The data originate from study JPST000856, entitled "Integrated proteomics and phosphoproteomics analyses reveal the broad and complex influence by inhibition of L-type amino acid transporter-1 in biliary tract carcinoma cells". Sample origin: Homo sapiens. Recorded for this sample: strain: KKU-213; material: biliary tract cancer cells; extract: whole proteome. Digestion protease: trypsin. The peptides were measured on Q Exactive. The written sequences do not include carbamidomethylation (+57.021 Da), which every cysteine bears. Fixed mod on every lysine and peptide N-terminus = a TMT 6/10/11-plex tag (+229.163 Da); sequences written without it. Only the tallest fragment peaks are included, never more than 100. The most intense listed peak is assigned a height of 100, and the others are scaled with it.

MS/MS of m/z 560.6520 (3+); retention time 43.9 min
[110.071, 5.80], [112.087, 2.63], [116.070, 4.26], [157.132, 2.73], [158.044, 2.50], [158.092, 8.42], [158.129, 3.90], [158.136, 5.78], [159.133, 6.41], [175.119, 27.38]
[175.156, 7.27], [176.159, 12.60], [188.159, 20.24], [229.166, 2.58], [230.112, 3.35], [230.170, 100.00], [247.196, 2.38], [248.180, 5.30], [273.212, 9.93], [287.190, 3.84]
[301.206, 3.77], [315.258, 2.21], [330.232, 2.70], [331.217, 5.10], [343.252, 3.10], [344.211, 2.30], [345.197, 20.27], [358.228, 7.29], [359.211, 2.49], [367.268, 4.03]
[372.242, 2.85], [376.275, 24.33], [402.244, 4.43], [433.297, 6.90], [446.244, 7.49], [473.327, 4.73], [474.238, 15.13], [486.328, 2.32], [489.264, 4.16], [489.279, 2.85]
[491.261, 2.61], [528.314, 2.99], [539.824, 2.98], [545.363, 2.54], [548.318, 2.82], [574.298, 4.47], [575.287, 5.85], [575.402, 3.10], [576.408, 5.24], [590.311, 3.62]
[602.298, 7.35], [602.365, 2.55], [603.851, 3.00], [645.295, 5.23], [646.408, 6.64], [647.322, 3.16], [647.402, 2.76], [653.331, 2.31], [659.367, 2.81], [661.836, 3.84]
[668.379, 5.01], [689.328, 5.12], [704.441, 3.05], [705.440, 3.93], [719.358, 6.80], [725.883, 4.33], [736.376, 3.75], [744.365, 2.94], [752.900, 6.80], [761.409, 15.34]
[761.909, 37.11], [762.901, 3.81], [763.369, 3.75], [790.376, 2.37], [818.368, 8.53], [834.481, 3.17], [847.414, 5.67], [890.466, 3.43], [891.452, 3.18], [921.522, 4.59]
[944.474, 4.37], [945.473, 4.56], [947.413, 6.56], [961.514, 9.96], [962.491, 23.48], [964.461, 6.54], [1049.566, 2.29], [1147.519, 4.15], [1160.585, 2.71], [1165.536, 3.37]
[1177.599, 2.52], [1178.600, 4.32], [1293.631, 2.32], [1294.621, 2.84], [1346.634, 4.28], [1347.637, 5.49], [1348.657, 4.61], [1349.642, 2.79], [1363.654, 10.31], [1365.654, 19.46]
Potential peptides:
- DEQSEEKK (confident, 99%)
Molecular formula: C63[13C]12H125N14[15N]3O25; Intensity explained: 31%; Backbone bonds with an ion: 7 of 7; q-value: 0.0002; Protein's organism: Homo sapiens; Observed mass: 1678.934 Da; Stretches of unproven order: none
Explained peaks:
m/z 376.28: y1
m/z 367.27: y2 2+
m/z 539.82: y5 2+
m/z 603.85: y6 2+
m/z 668.38: y7 2+
m/z 345.20: b1
m/z 474.24: b2
m/z 602.30: b3
m/z 689.33: b4
m/z 818.37: b5
m/z 947.41: b6
m/z 659.37: y7-H2O 2+
m/z 446.24: a2
m/z 574.30: a3
m/z 790.38: a5
m/z 230.17: cleaved tag